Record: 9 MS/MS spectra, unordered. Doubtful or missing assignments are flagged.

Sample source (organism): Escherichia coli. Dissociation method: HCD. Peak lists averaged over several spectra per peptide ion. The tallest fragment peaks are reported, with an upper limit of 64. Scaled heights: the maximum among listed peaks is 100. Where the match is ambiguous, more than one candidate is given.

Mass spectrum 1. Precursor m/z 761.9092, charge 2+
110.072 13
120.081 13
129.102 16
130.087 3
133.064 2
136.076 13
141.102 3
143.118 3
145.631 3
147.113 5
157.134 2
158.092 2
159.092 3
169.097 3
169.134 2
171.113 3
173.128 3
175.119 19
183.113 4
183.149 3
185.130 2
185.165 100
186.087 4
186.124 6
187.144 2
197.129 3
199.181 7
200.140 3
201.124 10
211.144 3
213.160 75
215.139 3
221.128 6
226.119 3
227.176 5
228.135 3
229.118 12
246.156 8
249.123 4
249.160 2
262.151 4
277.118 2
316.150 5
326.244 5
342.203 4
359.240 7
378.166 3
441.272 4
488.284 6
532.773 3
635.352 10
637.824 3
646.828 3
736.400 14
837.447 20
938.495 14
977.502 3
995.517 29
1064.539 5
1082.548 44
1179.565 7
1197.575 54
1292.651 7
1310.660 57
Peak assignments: 175.119 [y1+]; 246.156 [y2+]; 359.240 [y3+]; 488.284 [y4+]; 635.352 [y5+]; 736.400 [y6+]; 837.447 [y7+]; 938.495 [y8+]; 995.517 [y9+]; 1082.548 [y10+]; 1197.575 [y11+]; 1310.660 [y12+]; 213.160 [b2+]; 326.244 [b3+]; 441.272 [b4+]; 158.092 [y1-NH3+]; 977.502 [y9-H2O+]; 1064.539 [y10-H2O+]; 532.773 [y10-H2O++]; 1179.565 [y11-H2O+]; 1292.651 [y12-H2O+]; 646.828 [y12-H2O++]; 185.165 [a2+]; 157.134 [internal-IA-CO]; 185.130 [internal-IA]; 199.181 [internal-IL-CO]; 201.124 [internal-LD-CO]; 221.128 [internal-TF-CO]; 227.176 [internal-IL]; 229.118 [internal-LD]; 249.123 [internal-TF]; 277.118 [internal-FE]; 316.150 [internal-LDS]; 342.203 [internal-ILD]; 378.166 [internal-TFE]; 120.081 [F immonium]
Top candidate: VILDSGTTTFEIAR [firm, 99%]
Chemical formula: C67H111N17O23; From protein: Putative aga operon transcriptional repressor (agaR, P0ACK2)

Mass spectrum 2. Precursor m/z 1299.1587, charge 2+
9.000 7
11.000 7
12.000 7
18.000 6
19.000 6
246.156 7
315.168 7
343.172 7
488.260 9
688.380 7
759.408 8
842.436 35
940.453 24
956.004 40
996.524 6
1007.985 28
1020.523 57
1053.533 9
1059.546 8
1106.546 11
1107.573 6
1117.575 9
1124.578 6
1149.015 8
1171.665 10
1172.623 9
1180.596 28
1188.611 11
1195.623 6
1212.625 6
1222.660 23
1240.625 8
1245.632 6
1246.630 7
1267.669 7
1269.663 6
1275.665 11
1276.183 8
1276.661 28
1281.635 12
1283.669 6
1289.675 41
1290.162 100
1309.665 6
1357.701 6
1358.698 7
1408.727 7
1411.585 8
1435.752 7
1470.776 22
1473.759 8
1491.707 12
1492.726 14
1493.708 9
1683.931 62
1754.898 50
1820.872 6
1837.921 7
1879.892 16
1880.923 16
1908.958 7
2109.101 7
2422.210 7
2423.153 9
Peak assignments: 246.156 [y2+]; 488.260 [y5+]; 688.380 [y7+]; 759.408 [y8+]; 1473.759 [y15+]; 315.168 [b3+]; 842.436 [b7+]; 996.524 [b9+]; 1053.533 [b10+]; 1124.578 [b11+]; 1195.623 [b12+]; 1309.665 [b13+]; 1408.727 [b14+]; 2423.153 [b25+]; 343.172 [y3-NH3+]; 1240.625 [y25-H2O++]; 1106.546 [b11-H2O+]; 1107.573 [b11-NH3+]; 1820.872 [b18-H2O+]; 1290.162 [precursor-H2O++]
Top candidate: VNTIEERPGGAANVAMN(deam)IASLGANAR [fair, 65%]; VNTIEERPGGAAN(deam)VAMNIASLGANAR [speculative, 30%]
The peaks do not settle the modification site.
From protein: Bifunctional protein HldE (hldE, P76658)

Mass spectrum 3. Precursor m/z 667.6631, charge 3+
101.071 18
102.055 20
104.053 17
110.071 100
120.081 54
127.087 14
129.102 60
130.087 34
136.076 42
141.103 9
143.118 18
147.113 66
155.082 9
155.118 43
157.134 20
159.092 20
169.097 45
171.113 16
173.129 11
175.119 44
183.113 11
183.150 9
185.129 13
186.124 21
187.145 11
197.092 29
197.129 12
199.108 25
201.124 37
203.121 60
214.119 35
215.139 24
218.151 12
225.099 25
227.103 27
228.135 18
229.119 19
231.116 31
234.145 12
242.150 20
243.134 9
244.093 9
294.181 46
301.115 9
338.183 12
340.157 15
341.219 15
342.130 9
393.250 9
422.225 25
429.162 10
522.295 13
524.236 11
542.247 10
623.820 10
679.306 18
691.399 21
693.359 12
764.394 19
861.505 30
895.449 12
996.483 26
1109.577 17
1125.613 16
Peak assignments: 147.113 [y1+]; 294.181 [y2+]; 393.250 [y3+]; 197.129 [y3++]; 522.295 [y4+]; 693.359 [y6+]; 764.394 [y7+]; 996.483 [y9+]; 1109.577 [y10+]; 623.820 [y11++]; 214.119 [b2+]; 129.102 [y1-H2O+]; 130.087 [y1-NH3+]; 197.092 [b2-NH3+]; 186.124 [a2+]; 301.115 [internal-GNE]; 338.183 [internal-SIH]; 342.130 [internal-PEN(deam)]; 429.162 [internal-PEN(deam)S]; 542.247 [internal-PEN(deam)SI]; 679.306 [internal-PEN(deam)SIH]; 102.055 [E immonium]; 104.053 [M immonium]; 110.071 [H immonium]; 120.081 [F immonium]
Top candidate: VNPEN(deam)SIHLTMAGNEVFK [good, 95%]
Chemical formula: C87H137N23O29S; From protein: Beta-ketoacyl-[acyl-carrier-protein] synthase III (fabH, P0A6R0)

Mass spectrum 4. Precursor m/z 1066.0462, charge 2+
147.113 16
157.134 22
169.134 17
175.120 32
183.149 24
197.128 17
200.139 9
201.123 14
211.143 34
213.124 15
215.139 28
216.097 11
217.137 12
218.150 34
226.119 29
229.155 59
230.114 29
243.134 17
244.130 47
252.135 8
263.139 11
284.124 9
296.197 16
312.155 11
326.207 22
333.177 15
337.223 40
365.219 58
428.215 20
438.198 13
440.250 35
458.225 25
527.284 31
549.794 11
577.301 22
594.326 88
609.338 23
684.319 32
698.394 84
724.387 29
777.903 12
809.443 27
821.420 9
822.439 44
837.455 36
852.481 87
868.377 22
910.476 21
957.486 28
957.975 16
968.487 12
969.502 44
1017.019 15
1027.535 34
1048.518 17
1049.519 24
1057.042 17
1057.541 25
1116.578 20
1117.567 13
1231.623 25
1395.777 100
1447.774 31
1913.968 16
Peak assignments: 147.113 [y1+]; 218.150 [y2+]; 333.177 [y3+]; 577.301 [y5+]; 1447.774 [y13+]; 724.387 [y13++]; 910.476 [y17++]; 197.128 [b2+]; 312.155 [b3+]; 684.319 [b7+]; 777.903 [b15++]; 200.139 [y2-H2O+]; 201.123 [y2-NH3+]; 822.439 [y15-H2O++]; 169.134 [a2+]; 1057.042 [precursor-H2O++]; 1057.541 [precursor-NH3++]; 226.119 [internal-TAA-H2O]; 244.130 [internal-TAA]
Top candidate: VPDGTVDPFRLTAANMLDAK [good, 90%]
Chemical formula: C93H151N25O30S; From protein: Anaerobic glycerol-3-phosphate dehydrogenase subunit A (glpA, P0A9C0)

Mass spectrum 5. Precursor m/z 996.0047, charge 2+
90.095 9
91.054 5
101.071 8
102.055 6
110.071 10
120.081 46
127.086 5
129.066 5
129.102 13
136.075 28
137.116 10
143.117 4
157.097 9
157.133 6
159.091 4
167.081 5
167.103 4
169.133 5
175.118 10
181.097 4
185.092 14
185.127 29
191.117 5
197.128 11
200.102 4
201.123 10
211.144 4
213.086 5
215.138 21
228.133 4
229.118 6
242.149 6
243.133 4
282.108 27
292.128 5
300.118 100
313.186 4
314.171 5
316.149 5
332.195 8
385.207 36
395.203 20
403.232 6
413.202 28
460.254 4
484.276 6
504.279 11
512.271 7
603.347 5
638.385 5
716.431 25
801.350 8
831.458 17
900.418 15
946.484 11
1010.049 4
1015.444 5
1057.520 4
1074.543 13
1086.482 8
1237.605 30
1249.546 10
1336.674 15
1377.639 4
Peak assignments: 175.118 [y1+]; 395.203 [y3+]; 801.350 [y7+]; 946.484 [y17++]; 900.418 [b17-NH3++]; 143.117 [a2+]; 101.071 [Q immonium]; 120.081 [F immonium]; 136.075 [Y immonium]
Top candidate: VAFAGLKFQDIGSFDYGR [tentative, 60%]

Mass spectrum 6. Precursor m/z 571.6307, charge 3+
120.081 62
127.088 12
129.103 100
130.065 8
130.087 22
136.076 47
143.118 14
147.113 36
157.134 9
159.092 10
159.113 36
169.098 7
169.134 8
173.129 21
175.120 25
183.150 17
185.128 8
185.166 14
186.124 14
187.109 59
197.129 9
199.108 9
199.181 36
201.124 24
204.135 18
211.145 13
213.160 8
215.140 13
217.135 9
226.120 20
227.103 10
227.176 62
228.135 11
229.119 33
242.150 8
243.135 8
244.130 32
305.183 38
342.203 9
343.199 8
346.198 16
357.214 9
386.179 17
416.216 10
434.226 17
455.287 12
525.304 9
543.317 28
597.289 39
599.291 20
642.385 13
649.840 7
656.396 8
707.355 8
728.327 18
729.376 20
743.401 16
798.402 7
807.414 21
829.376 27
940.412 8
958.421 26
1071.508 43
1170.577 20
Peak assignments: 147.113 [y1+]; 204.135 [y2+]; 305.183 [y3+]; 434.226 [y4+]; 597.289 [y5+]; 728.327 [y6+]; 829.376 [y7+]; 958.421 [y8+]; 1071.508 [y9+]; 1170.577 [y10+]; 649.840 [y11++]; 707.355 [y12++]; 807.414 [y14++]; 187.109 [b2+]; 543.317 [b5+]; 642.385 [b6+]; 129.103 [y1-H2O+]; 130.087 [y1-NH3+]; 186.124 [y2-H2O+]; 416.216 [y4-H2O+]; 940.412 [y8-H2O+]; 798.402 [y14-H2O++]; 169.098 [b2-H2O+]; 525.304 [b5-H2O+]; 159.113 [a2+]; 173.129 [internal-SL-CO]; 185.166 [internal-VI-CO]; 201.124 [internal-SL]; 213.160 [internal-VI]; 215.140 [internal-IE-CO]; 229.119 [internal-LD]; 243.135 [internal-IE]; 244.130 [internal-DK]; 342.203 [internal-VIE]; 343.199 [internal-DKV]; 357.214 [internal-LDK]; 136.076 [Y immonium]
Top candidate: VSLDKVIETMYETGK [firm, 99%]
Chemical formula: C75H125N17O26S

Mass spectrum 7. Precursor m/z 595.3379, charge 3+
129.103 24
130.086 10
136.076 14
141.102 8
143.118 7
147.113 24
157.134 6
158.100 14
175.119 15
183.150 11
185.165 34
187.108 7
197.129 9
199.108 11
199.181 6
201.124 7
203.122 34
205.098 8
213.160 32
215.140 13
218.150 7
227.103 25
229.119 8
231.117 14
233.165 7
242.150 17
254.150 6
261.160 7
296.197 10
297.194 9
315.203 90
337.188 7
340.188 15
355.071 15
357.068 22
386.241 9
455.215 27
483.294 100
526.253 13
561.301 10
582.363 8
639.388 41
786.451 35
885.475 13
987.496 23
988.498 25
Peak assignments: 147.113 [y1+]; 218.150 [y2+]; 315.203 [y3+]; 386.241 [y4+]; 483.294 [y5+]; 242.150 [y5++]; 582.363 [y6+]; 639.388 [y7+]; 786.451 [y8+]; 213.160 [b2+]; 885.475 [b8+]; 129.103 [y1-H2O+]; 130.086 [y1-NH3+]; 201.124 [y2-NH3+]; 297.194 [y3-H2O+]; 185.165 [a2+]; 197.129 [internal-VP]; 199.108 [internal-PE-CO]; 205.098 [internal-FG]; 227.103 [internal-PE]; 229.119 [internal-ID]; 233.165 [internal-LF-CO]; 254.150 [internal-GVP]; 261.160 [internal-LF]; 337.188 [internal-PAPA]; 340.188 [internal-PEI]; 455.215 [internal-PEID]; 526.253 [internal-PEIDA]
Top candidate: VLFPEIDALFGVPAPAK [firm, 99%]
Chemical formula: C87H134N18O22; From protein: Multifunctional CCA protein (cca, P06961)

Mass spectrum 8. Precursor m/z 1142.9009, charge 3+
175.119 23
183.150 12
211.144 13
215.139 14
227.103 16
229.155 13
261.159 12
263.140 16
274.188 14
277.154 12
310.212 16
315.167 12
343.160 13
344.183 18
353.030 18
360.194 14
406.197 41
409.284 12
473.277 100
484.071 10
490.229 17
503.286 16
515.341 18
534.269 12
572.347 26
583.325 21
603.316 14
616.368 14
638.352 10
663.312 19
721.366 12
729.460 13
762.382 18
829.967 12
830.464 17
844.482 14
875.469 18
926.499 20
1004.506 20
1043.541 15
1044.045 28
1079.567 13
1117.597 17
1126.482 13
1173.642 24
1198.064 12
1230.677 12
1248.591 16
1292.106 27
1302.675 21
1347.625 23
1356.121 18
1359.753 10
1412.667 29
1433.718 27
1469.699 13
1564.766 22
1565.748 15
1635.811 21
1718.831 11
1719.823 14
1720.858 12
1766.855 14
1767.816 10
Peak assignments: 175.119 [y1+]; 274.188 [y2+]; 534.269 [y4+]; 663.312 [y5+]; 762.382 [y6+]; 875.469 [y7+]; 1004.506 [y8+]; 1117.597 [y9+]; 1230.677 [y10+]; 1718.831 [y14+]; 360.194 [b3+]; 473.277 [b4+]; 1412.667 [y23-NH3++]; 1719.823 [y14+ 13C]
Top candidate: VPYIIVFLNKC(cam)DM(ox)VDDEELLELVEMEVR [good, 90%]
Chemical formula: C152H244N34O49S3

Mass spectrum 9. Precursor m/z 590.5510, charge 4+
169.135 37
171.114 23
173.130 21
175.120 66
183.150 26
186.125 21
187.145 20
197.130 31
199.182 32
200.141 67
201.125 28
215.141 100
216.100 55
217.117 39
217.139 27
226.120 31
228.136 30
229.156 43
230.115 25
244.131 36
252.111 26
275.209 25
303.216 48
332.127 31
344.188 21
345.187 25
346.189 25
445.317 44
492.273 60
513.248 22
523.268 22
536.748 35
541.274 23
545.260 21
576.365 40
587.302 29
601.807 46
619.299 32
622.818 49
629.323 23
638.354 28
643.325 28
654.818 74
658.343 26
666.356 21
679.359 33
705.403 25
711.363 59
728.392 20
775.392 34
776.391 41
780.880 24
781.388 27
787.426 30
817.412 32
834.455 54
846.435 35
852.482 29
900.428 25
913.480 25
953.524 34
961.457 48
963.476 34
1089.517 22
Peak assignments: 175.120 [y1+]; 303.216 [y2+]; 775.392 [y6+]; 846.435 [y7+]; 961.457 [y8+]; 1089.517 [y9+]; 545.260 [y9++]; 601.807 [y10++]; 658.343 [y11++]; 780.880 [y13++]; 728.392 [b7+]; 913.480 [b9+]; 536.748 [y9-NH3++]; 711.363 [b7-NH3+]; 186.125 [a2+]; 781.388 [y13++ 13C]
Top candidate: VNKASDLANMLLQDAGWNDKR [firm, 99%]
Chemical formula: C100H163N31O33S; From protein: Probable L,D-transpeptidase YcbB (ycbB, P22525)